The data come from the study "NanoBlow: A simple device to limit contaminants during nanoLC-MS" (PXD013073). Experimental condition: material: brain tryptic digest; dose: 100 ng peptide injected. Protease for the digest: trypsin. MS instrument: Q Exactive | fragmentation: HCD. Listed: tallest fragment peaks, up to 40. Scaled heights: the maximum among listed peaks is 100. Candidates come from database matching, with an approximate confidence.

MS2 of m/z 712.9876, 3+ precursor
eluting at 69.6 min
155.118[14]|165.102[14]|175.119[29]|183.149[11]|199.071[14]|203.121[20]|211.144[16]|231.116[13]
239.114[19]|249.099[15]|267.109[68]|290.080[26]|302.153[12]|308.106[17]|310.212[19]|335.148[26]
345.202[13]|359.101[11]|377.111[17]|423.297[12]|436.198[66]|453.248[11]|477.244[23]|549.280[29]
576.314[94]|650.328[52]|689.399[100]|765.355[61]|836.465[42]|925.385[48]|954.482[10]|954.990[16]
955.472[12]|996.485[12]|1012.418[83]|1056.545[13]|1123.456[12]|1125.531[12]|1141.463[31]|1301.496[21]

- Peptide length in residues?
  A total of 17 residues.

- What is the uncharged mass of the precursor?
  The calculation (m/z − 1.00728) × 3 returns 2135.941 Da.

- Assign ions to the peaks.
  y1 +R at 175.119 | y2 +C[+57.0215] at 335.148 | y3 +T at 436.198 | y4 +L at 549.280 | y5 +T at 650.328 | y6 +D at 765.355 | y7 +C[+57.0215] at 925.385 | y8 +S at 1012.418 | y9 +E at 1141.463 | y10 +C[+57.0215] at 1301.496 | b2 +HE at 267.109 | b4 +PL at 477.244 | b5 +V at 576.314 | b6 +L at 689.399 | b6^2 at 345.202 | b7 +F at 836.465 | b9 +C[+57.0215]E at 1125.531 | y9-H2O at 1123.456 | b2-H2O at 249.099 | a2 at 239.114 | internal-PL-CO at 183.149 | internal-PL at 211.144 | internal-C[+57.0215]E at 290.080 | internal-FC[+57.0215] at 308.106 | internal-PLV at 310.212 | internal-C[+57.0215]ES-H2O at 359.101 | internal-C[+57.0215]ES at 377.111 | internal-PLVL at 423.297

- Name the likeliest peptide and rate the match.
  HEPLVLFC[+57.0215]ESC[+57.0215]DTLTC[+57.0215]R
Confidence: confident, 99%

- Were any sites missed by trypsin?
  No missed cleavages.

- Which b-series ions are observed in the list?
  b2, b4, b5, b6, b7 and b9.

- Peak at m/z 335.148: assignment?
  m/z 335.148 corresponds to y2, i.e. the last 2 residues (CR), charge 1+.

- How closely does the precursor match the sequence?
  Referenced to the computed m/z of 712.9886, the error is -1.3 ppm.